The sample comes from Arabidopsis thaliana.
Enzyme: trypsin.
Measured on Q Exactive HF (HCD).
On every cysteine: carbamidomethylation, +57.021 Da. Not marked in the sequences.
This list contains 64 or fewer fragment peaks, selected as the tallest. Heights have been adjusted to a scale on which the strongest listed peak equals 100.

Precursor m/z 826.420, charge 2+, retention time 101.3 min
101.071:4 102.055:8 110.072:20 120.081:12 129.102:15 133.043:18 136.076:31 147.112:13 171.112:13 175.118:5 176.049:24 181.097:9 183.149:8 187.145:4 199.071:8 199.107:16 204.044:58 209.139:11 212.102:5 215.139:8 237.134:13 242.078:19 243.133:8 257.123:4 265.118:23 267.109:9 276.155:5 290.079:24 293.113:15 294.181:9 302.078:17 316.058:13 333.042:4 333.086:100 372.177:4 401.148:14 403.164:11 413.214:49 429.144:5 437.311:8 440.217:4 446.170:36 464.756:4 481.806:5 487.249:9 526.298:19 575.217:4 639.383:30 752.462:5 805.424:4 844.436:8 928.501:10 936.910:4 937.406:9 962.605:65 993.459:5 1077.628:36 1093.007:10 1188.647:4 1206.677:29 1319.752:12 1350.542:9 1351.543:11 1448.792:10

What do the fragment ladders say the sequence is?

Taking the precursor at m/z 826.420 with its charge of 2+, we get a neutral mass of 1650.825 Da.

We read the y series from the C-terminus, starting from water plus a proton (19.018):
y1 147.112: +128.094 = K
y2 276.155: +129.043 = E
y3 413.214: +137.059 = H
y4 526.298: +113.084 = L/I
y5 639.383: +113.085 = L/I
y6 752.462: +113.079 = L/I
y8 962.605: +210.143 = a gap consistent with L/I + P
y9 1077.628: +115.023 = D
y10 1206.677: +129.049 = E
y11 1319.752: +113.075 = L/I
y12 1448.792: +129.040 = E
Last y ion to whole peptide (MH+): 203.04 = C(+57.02) with the terminal +43.01

Starting from a proton (1.007), the b series reads from the N-terminus:
b1 204.044: +203.037 = C(+57.02) with the terminal +43.01
b2 333.086: +129.042 = E
b3 446.170: +113.084 = L/I
b4 575.217: +129.047 = E

Sequence with mass gaps: (carb)-CELED[210.143]LLLHEK. Leu and Ile weigh the same, so both are written L.

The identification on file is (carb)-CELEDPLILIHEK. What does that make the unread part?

210.143 Da is PL, whose residues add up to 210.137.
Whole peptide: calculated 1650.829 Da, measured 1650.825.

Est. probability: 0.90
Peak assignments:
102.055  imm(E)
110.072  imm(H)
129.102  y1-H2O
133.043  imm(C(cam))
147.112  y1
176.049  a1
204.044  b1
215.139  int(EL-CO)
243.133  int(EL)
267.109  int(HE)
276.155  y2
333.086  b2
372.177  int(ELE)
413.214  y3
437.311  int(PLIL)
446.170  b3
481.806  y8^2
526.298  y4
575.217  b4
639.383  y5
752.462  y6
962.605  y8
1077.628  y9
1206.677  y10
1319.752  y11
1448.792  y12